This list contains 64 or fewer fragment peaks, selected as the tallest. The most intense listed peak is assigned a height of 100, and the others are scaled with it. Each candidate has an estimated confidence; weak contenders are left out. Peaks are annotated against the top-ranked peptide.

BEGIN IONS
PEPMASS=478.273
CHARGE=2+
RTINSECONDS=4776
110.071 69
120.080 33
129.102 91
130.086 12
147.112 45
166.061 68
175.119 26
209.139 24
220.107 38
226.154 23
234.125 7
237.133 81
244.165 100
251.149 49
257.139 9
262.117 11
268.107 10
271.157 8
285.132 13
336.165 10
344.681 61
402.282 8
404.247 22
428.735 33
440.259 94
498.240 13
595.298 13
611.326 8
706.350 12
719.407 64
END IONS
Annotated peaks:
- 110.07: H immonium
- 120.08: F immonium
- 129.10: y1-H2O+
- 130.09: y1-NH3+
- 147.11: y1+
- 209.14: a2+
- 226.15: y2-H2O+
- 237.13: b2+
- 244.17: y2+
- 257.14: internal-HF-CO
- 262.12: internal-FN
- 285.13: internal-HF
- 428.74: y7++
- 498.24: b4+
- 611.33: b5+
- 719.41: y6+
Interpretation: VHFNITPK, probability 99%
PTMs: none
Formula: C45H70N12O11
Theoretical neutral mass: 954.5287 Da
Share of listed intensity explained: 60%
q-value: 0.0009
Protein's organism: Vibrio cholerae
Measured neutral mass: 954.531 Da
Order taken from the database: F3-N4

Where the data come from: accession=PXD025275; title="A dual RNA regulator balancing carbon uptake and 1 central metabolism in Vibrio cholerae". This one is from Vibrio cholerae O1 biovar El Tor str. N16961. Conditions of this sample: material: cell lysate immunoprecipitate; genotype: wild type with SPA-tagged vcdP over-expression plasmid; treatment: anti-FLAG pull-down; medium: LB; time: mid-log phase. Protein cleavage by trypsin. Instrument and fragmentation method: Q Exactive Plus, HCD.